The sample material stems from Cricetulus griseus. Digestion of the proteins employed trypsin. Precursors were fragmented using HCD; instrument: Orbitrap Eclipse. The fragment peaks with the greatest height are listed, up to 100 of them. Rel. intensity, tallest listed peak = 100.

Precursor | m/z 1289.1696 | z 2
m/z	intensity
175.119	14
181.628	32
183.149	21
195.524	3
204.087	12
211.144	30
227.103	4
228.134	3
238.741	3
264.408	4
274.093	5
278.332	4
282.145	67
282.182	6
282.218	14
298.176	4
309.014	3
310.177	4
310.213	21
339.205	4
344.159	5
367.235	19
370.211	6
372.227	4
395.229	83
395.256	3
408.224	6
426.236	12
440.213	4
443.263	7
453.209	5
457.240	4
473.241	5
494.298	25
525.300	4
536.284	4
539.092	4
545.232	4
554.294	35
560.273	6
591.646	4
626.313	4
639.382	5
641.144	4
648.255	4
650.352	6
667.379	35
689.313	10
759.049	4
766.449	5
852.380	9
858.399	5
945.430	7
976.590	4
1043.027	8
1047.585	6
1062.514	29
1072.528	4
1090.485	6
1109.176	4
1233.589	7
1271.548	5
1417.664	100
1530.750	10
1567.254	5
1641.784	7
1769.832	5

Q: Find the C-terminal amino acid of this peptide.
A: Lysine, symbol K.

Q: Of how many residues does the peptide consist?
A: 23 amino acid residues.

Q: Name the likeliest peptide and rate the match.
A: [Acetyl]-AAPLVPLSQQIPSGNPLYESYYK
How sure: high, 99%
Also possible: n/a

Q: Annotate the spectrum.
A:
1417.664 → y(12)+
395.229 → b(4)+
282.145 → b(3)+
554.294 → int PLSQQ
667.379 → int PLSQQI
211.144 → int PL
1062.514 → y(8)+
494.298 → b(5)+
310.213 → int PLV
183.149 → int PL-CO
367.235 → a(4)+
426.236 → int PLSQ
689.313 → y(5)+
1530.750 → y(13)+
852.380 → y(6)+
1233.589 → y(10)+
1641.784 → y(14)-NH3+
560.273 → y(4)+
370.211 → int QQI
282.182 → int APL
1047.585 → b(10)+
344.159 → int SQQ
1769.832 → y(15)-NH3+
473.241 → y(3)+
453.209 → int PSGNP
310.177 → y(2)+
298.176 → int PLS
339.205 → int QIP
457.240 → int LSQQ

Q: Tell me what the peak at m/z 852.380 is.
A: Assignment for m/z 852.380: y(6)+, i.e. the last 6 residues (YESYYK), charge 1+.